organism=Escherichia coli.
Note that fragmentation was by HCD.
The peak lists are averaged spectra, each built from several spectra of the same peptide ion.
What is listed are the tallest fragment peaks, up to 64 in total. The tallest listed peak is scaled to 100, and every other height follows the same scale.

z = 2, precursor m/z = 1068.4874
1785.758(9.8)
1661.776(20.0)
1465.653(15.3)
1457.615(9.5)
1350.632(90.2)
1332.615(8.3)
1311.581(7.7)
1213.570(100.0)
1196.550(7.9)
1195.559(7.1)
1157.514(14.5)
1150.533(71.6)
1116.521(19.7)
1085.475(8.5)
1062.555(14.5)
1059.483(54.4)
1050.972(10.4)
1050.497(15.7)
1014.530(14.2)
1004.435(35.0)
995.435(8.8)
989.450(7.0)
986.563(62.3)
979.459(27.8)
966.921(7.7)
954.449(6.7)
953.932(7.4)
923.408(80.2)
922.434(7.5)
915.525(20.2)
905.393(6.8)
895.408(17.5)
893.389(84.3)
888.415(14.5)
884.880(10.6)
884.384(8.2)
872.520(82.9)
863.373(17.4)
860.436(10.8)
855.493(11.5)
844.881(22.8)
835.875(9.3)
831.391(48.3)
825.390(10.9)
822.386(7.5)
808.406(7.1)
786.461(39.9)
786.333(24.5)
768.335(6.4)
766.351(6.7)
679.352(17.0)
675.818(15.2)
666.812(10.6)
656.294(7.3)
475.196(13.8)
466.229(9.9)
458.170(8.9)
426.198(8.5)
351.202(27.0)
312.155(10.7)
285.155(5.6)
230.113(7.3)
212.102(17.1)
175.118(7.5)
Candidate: GTAMNPVDHPHGGGEGRN(+0.98)FGK (confidence 99%)
Modified residues: deamidation on N18 | Theoretical neutral mass: 2134.9603 Da | Share of listed intensity explained: 63% | Bonds covered: 15 of 20 | Protein match: Large ribosomal subunit protein uL2 (rplB, P60422) | Stretches of unproven order: G1-T2, P6-V7, G13-E15, G16-R17
Assigned peaks: y3+ at 351.202, y4+ at 466.229, y6+ at 679.352, y9+ at 922.434, y10+ at 979.459, y11+ at 1116.521, y12+ at 1213.570, y13+ at 1350.632, y13++ at 675.818, y14+ at 1465.653, y16+ at 1661.776, y16++ at 831.391, y17++ at 888.415, y18++ at 953.932, y19++ at 989.450, b3+ at 230.113, b5+ at 475.196, b9+ at 923.408, b11+ at 1157.514, b15+ at 1457.615, b17++ at 835.875, b18+ at 1785.758, b18++ at 893.389, b19++ at 966.921, b20++ at 995.435, y12-H2O+ at 1195.559, y13-H2O+ at 1332.615, y13-H2O++ at 666.812, y16-H2O++ at 822.386, b3-H2O+ at 212.102, b5-NH3+ at 458.170, b8-H2O+ at 768.335, b9-H2O+ at 905.393, b18-H2O++ at 884.384, b18-NH3++ at 884.880, a9+ at 895.408, parent-H2O++ at 1059.483, PVD internal at 312.155, NPVD internal at 426.198, y18++ isotope at 954.449, y12-H2O+ isotope at 1196.550